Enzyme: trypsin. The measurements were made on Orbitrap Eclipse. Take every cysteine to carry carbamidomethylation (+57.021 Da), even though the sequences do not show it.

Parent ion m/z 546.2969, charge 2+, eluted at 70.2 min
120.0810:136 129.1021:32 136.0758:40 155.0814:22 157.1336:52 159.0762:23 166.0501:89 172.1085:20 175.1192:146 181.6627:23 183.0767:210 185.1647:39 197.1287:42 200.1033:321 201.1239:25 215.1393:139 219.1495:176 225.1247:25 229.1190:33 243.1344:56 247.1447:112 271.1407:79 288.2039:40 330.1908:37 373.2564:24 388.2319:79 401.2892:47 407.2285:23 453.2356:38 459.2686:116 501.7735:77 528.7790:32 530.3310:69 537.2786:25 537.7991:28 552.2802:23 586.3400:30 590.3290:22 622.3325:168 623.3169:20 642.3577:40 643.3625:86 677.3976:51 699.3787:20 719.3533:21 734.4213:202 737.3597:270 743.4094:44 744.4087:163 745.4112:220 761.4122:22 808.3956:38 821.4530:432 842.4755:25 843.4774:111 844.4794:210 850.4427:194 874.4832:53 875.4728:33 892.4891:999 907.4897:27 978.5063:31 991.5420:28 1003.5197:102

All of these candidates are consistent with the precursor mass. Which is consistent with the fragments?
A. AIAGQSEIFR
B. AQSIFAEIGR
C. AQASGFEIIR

C: AQASGFEIIR.

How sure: 0.99
Peaks accounted for: y1 at 175.1192; y2 at 288.2039; y3 at 401.2892; y4 at 530.3310; y5 at 677.3976; y6 at 734.4213; y7 at 821.4530; y8 at 892.4891; b2 at 200.1033; b3 at 271.1407; y8-H2O at 874.4832; y9-NH3 at 1003.5197; y9-H2O 2+ at 501.7735; b2-NH3 at 183.0767; a2 at 172.1085; internal AS at 159.0762; imm. F at 120.0810
Probably co-isolated: ELLDYAGGVR (2+, m/z 546.79): b2 at 243.1344; y4 at 388.2319; y5 at 459.2686; y6 at 622.3325; y7 at 737.3597; y8 at 850.4427